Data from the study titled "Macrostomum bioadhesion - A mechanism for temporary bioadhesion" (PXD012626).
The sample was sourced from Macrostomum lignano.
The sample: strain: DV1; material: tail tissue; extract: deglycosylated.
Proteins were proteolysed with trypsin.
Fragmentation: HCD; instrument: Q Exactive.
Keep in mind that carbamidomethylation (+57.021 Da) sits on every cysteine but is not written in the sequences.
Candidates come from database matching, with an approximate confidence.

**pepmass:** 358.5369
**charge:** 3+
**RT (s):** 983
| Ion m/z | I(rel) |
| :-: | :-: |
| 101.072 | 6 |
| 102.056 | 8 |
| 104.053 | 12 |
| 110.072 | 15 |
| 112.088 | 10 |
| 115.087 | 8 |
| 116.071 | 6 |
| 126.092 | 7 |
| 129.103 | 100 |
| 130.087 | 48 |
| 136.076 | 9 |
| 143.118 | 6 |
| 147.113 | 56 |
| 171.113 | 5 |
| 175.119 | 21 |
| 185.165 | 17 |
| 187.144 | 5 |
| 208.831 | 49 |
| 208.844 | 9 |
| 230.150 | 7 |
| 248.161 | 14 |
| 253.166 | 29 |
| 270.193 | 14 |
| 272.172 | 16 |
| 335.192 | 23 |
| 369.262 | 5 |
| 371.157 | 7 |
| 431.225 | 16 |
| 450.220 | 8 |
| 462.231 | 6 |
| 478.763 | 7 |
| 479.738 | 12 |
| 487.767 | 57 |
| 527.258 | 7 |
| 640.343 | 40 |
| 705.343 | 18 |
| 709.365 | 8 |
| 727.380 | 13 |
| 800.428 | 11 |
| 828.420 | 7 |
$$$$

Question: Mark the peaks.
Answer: 147.113 = y1, 248.161 = y2, 335.192 = y3, 450.220 = y4, 705.343 = y7, 431.225 = y8²⁺, 487.767 = y9²⁺, 369.262 = b3, 129.103 = y1-H2O, 130.087 = y1-NH3, 230.150 = y2-H2O, 116.071 = y2-NH3²⁺, 478.763 = y9-H2O²⁺, 185.165 = a2, 371.157 = int(PSAD), 112.088 = Imm-R-NH3

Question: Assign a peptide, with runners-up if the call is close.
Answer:
1. VLRPSADSTK: 0.99

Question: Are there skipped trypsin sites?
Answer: None.